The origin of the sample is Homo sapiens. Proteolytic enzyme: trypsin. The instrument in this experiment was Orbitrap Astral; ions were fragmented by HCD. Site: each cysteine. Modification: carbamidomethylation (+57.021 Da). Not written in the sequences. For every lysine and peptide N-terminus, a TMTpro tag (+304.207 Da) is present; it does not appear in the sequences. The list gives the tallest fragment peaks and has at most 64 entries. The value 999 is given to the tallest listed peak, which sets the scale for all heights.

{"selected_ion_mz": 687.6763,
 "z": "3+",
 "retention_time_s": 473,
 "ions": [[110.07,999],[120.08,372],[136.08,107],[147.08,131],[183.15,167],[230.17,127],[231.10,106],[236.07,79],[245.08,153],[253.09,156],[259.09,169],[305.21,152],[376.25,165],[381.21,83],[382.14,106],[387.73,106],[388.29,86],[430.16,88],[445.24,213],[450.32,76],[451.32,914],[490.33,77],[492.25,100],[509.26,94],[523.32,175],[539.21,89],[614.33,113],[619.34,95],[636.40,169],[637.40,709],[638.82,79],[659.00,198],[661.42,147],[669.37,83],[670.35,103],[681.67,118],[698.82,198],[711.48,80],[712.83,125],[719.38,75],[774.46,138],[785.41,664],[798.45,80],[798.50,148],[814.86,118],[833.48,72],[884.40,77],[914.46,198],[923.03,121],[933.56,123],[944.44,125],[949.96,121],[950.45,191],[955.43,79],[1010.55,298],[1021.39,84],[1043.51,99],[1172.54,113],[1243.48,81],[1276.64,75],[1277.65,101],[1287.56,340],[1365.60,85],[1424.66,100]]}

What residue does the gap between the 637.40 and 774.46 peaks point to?
The observed gap, 137.06, agrees with the residue mass of histidine (H), 137.06.

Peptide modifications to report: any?
The answer is no.

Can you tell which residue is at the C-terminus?
Lysine [K].

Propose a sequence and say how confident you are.
AFFDEEEDHWK (high)

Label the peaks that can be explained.
451.32 y1, 637.40 y2, 774.46 y3, 387.73 y3++, 445.24 y4++, 1276.64 y7, 638.82 y7++, 376.25 b1, 523.32 b2, 785.41 b4, 914.46 b5, 1043.51 b6, 1172.54 b7, 1287.56 b8, 1424.66 b9, 712.83 b9++, 681.67 p-H2O+++, 231.10 int. EE-CO, 245.08 int. DE, 253.09 int. DH, 259.09 int. EE, 382.14 int. EDH, 539.21 int. FFDE, 110.07 imm. H, 120.08 imm. F, 305.21 cleaved tag, 1277.65 y7 13C

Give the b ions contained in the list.
b1, b2, b4, b5, b6, b7, b8 and b9.

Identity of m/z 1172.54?
m/z 1172.54 is labelled b7, which refers to the first 7 residues (AFFDEEE), charge 1+.